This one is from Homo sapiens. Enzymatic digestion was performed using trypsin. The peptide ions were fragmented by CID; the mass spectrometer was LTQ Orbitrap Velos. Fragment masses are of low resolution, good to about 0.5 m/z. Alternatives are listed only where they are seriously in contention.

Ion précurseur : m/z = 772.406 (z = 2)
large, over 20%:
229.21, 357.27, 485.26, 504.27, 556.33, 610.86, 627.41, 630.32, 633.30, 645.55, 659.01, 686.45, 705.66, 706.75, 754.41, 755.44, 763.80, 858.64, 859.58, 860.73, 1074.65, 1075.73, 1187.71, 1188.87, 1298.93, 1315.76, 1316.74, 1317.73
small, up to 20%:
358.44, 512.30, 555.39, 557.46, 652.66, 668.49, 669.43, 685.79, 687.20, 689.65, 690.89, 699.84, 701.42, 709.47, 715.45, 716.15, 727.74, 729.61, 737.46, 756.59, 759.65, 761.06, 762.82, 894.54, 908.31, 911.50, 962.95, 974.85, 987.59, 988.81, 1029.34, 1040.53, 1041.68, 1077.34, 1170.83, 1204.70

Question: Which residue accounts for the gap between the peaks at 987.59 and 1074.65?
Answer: The spacing comes out at 87.06. That corresponds to serine (S), residue mass 87.03.

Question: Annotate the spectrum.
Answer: 229.21 (y2 +PI); 357.27 (y3 +K); 504.27 (y4 +F); 858.64 (y7 +PQE); 987.59 (y8 +E); 1074.65 (y9 +S); 1316.74 (y11 +LE); 716.15 (y12++ +N); 686.45 (b6); 911.50 (b8 +PQ); 1040.53 (b9 +E); 1187.71 (b10 +F); 1315.76 (b11 +K); 668.49 (b6-H2O); 669.43 (b6-NH3); 894.54 (b8-NH3); 763.80 (precursor-H2O++); 859.58 (y7 M+1); 1317.73 (y11 M+1)

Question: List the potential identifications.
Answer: INLESEPQEFKPI, 0.99

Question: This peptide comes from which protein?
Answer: Isoform 2 of PDZ and LIM domain protein 3 (PDLIM3, Q53GG5-2), residues 103 to 115 (not unique: other genes encoding it, 1).

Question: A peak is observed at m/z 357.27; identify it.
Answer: The peak at m/z 357.27 belongs to y3, i.e. the last 3 residues (KPI), charge 1+.

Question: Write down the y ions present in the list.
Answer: y2, y3, y4, y7, y8, y9, y11 and y12.

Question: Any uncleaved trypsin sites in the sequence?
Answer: No missed sites.